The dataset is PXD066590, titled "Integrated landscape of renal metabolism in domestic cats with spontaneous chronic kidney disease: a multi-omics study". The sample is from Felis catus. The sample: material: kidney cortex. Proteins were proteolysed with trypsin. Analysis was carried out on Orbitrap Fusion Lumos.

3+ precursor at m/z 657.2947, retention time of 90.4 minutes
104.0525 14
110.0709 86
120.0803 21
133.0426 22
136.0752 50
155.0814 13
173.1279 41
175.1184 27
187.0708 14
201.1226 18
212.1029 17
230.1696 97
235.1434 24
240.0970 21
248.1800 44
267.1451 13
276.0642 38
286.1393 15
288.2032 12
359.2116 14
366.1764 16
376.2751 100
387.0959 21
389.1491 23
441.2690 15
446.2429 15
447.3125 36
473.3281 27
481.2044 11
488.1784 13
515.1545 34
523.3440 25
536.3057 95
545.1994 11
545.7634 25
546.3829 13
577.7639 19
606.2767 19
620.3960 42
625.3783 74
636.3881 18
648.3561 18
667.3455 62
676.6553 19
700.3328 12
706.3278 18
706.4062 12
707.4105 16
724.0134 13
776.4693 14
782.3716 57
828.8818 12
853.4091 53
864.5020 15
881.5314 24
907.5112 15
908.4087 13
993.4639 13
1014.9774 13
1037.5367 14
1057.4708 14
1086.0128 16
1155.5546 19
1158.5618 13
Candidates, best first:
1. EQC[+57.0215]DLLGPGM[+15.9949]ADMC[+57.0215]K[+229.1629] [fair, 75%]
2. EQC[+57.0215]DLLGP[+15.9949]GMADMC[+57.0215]K[+229.1629] [speculative, 25%]
Protein: Prosaposin (PSAP, A0ABI7YHN0)
Position in protein: 275-289
Species: Felis catus
Identified fragments (first sequence): 376.28 [y1] | 536.31 [y2] | 667.35 [y3] | 782.37 [y4] | 853.41 [y5] | 1057.47 [y7] | 577.76 [y8++] | 606.28 [y9++] | 993.46 [y7-CH4SO] | 545.76 [y8-CH4SO++] | 240.10 [b2-H2O] | 515.15 [b4-H2O] | 212.10 [internal GPG] | 389.15 [internal C[+57.0215]DL] | 488.18 [internal PGM[+15.9949]AD] | 104.05 [imm(M)] | 133.04 [imm(C(cam))] | 230.17 [tag ion]